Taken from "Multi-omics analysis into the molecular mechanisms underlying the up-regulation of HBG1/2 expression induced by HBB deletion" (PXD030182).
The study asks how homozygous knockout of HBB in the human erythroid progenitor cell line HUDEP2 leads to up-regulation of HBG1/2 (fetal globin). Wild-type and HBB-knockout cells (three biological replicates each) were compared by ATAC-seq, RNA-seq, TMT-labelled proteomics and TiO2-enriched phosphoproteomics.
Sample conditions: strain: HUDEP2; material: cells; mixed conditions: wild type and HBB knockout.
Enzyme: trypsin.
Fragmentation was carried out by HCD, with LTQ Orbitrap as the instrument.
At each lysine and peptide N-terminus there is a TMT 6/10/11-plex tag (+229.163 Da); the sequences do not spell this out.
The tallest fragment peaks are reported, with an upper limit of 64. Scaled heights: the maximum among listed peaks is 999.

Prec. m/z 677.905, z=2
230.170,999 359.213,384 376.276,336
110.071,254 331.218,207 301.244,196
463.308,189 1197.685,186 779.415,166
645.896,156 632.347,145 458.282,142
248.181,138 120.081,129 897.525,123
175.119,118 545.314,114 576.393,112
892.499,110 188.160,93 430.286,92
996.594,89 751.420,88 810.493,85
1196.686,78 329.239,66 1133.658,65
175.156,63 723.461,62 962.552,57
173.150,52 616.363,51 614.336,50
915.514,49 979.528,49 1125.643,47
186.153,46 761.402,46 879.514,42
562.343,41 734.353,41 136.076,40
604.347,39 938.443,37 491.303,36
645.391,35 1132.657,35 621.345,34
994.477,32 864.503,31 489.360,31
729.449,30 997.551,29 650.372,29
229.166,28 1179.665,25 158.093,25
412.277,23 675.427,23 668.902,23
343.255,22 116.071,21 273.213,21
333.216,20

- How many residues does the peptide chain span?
  Its length is 8 residues.

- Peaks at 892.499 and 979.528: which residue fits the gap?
  Gap of 87.029 observed, consistent with residue mass 87.032 for serine (S).

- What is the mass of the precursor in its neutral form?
  1353.795 Da = 2 × (m/z − 1.00728).

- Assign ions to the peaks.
  376.276 y(1) +K, 463.308 y(2) +S, 576.393 y(3) +L, 723.461 y(4) +F, 810.493 y(5) +S, 897.525 y(6) +S, 996.594 y(7) +V, 359.213 b(1) +E, 458.282 b(2) +V, 545.314 b(3) +S, 632.347 b(4) +S, 779.415 b(5) +F, 892.499 b(6) +L, 979.528 b(7) +S, 879.514 y(6)-H2O, 614.336 b(4)-H2O, 761.402 b(5)-H2O, 331.218 a(1), 430.286 a(2), 604.347 a(4), 751.420 a(5), 864.503 a(6), 668.902 prec-H2O^2, 120.081 immonium F, 230.170 cleaved tag

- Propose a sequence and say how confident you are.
  EVSSFLSK
Confidence: confident, 99%

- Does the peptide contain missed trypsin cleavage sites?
  None.

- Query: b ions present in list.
  b1, b2, b3, b4, b5, b6 and b7.